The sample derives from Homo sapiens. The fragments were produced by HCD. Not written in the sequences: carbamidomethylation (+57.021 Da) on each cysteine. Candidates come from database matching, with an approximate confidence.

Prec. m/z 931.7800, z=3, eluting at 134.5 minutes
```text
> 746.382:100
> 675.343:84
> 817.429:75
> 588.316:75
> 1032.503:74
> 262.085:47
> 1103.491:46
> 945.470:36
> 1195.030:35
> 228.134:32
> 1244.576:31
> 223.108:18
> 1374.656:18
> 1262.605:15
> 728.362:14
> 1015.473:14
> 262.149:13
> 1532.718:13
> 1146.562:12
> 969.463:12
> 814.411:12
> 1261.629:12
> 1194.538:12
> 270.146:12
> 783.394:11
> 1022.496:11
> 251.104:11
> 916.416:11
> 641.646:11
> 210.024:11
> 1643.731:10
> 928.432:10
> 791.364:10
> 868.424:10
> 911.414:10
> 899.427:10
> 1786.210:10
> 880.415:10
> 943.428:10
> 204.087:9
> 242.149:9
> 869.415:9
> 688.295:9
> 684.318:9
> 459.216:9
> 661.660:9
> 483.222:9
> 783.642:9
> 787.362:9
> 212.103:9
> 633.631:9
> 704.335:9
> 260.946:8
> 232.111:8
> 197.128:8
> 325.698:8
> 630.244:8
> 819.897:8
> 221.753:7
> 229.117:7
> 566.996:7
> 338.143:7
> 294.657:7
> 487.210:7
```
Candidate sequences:
1. SYEGPTAEVVEVSAGGDLSQAASPTGASR - 0.90
Modifications: none; Chemical formula: C116H185N33O47; Monoisotopic mass: 2792.3101 Da; Precursor error: +2.9 ppm; Share of listed intensity explained: 51%; Bond coverage: 10 of 28; Protein's organism: Homo sapiens; Measured neutral mass: 2792.318 Da; Stretches of unproven order: S1-Y2, E3-V12, S13-A14, G15-L18, P24-A27, S28-R29
Ions assigned: 746.382: y8; 675.343: y7; 817.429: y9; 588.316: y6; 1032.503: y11; 945.470: y10; 223.108: a2; 1374.656: y15; 728.362: y8-18; 1015.473: b10-18; 262.149: y2; 1532.718: y17; 270.146: internal PTA; 251.104: b2; 916.416: b9-18; 928.432: y10-17; 688.295: b7-18; 229.117: internal EV; 294.657: y6^2+